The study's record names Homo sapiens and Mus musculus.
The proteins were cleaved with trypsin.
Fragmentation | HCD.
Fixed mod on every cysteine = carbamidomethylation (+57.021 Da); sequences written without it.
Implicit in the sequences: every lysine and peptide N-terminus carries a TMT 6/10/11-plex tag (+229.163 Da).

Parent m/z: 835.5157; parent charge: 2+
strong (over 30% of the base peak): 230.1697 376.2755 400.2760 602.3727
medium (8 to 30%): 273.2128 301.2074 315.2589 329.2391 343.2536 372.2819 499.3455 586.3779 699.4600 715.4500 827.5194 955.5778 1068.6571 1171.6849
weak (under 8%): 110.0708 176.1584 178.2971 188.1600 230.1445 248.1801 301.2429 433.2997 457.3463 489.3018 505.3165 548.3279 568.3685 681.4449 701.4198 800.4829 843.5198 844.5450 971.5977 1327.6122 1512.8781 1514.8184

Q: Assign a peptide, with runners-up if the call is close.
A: AVVSLQQLPEK
Assignment confidence: 0.99

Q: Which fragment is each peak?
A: 376.2755 [y_1]; 505.3165 [y_2]; 602.3727 [y_3]; 715.4500 [y_4]; 843.5198 [y_5]; 1171.6849 [y_8]; 301.2074 [b_1]; 400.2760 [b_2]; 499.3455 [b_3]; 586.3779 [b_4]; 699.4600 [b_5]; 827.5194 [b_6]; 955.5778 [b_7]; 1068.6571 [b_8]; 568.3685 [b_4-H2O]; 681.4449 [b_5-H2O]; 273.2128 [a_1]; 372.2819 [a_2]; 230.1697 [whole tag]

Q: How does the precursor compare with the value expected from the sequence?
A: Theoretical m/z 835.5163; mass error -0.7 ppm.

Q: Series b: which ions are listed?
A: b1, b2, b3, b4, b5, b6, b7 and b8.

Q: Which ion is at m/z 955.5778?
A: At m/z 955.5778 the ion is b_7, which denotes the first 7 residues (AVVSLQQ), charge 1+.

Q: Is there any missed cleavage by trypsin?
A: No site was missed.